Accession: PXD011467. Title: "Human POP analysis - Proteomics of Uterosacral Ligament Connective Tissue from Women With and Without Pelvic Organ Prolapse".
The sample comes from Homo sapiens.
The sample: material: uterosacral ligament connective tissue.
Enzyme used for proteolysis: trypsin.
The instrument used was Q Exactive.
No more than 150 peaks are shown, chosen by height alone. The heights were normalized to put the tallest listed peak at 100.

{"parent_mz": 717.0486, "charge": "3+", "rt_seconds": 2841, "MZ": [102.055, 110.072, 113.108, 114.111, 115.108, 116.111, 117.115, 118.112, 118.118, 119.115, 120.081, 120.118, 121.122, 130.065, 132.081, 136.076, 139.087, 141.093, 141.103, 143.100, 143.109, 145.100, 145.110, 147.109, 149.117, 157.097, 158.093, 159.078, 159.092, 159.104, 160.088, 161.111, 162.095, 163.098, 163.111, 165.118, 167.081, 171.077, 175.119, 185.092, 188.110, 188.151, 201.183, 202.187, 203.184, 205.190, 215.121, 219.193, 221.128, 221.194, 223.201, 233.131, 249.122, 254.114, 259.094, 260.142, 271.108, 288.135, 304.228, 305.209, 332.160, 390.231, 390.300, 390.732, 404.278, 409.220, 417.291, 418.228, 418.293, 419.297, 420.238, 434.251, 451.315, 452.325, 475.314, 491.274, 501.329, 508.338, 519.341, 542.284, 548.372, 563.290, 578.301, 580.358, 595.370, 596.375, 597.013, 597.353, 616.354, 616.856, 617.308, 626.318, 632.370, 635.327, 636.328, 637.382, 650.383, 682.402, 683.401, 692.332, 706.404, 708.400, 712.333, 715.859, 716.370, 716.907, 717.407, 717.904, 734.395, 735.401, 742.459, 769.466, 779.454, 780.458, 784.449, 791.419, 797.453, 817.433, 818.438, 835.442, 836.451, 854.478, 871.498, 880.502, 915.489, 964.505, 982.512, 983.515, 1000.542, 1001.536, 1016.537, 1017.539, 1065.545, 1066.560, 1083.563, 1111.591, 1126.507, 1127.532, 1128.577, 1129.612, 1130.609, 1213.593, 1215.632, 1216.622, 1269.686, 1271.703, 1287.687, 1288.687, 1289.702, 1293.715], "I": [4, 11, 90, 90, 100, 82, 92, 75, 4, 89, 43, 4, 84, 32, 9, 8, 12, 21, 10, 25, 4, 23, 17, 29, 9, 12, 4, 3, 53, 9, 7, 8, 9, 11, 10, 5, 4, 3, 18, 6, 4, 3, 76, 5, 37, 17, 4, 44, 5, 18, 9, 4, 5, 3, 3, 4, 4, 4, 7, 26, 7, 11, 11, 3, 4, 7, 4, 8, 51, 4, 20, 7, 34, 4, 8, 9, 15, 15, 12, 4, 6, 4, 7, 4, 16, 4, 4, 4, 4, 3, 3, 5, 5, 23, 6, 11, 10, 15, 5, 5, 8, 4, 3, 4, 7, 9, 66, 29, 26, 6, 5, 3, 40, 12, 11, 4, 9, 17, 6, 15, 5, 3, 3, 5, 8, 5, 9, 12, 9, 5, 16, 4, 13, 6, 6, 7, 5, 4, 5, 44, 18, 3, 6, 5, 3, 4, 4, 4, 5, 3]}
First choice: (itraq8)-DASGVTFTWTPSSGK(itraq8) [99%]
Calculated mass: 2148.1313 Da; Precursor mass error: -3.4 ppm; Bonds covered: 14 of 14; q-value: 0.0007; Protein match: Immunoglobulin heavy constant alpha 1 (IGHA1, P01876); Species: Homo sapiens; Precursor neutral mass: 2148.124 Da; Order not shown by the fragments: none
Peak labels:
- tag reporter, 113.108
- tag reporter, 114.111
- tag reporter, 115.108
- tag reporter, 116.111
- tag reporter, 117.115
- tag reporter, 118.112
- tag reporter, 118.118
- tag reporter, 119.115
- tag reporter, 120.118
- tag reporter, 121.122
- imm. W, 159.092
- cleaved tag, 305.209
- y5(2+), 390.231
- y5(2+) 13C, 390.732
- b1, 420.238
- y1, 451.315
- b2, 491.274
- y2, 508.338
- b3, 578.301
- y3, 595.370
- y3 13C, 596.375
- b4, 635.327
- b4 13C, 636.328
- y4, 682.402
- y4 13C, 683.401
- a5, 706.404
- b5, 734.395
- b5 13C, 735.401
- y5, 779.454
- y5 13C, 780.458
- b6-H2O, 817.433
- b6-H2O 13C, 818.438
- b6, 835.442
- b6 13C, 836.451
- y6, 880.502
- b7-H2O, 964.505
- b7, 982.512
- b8-H2O, 1065.545
- b8, 1083.563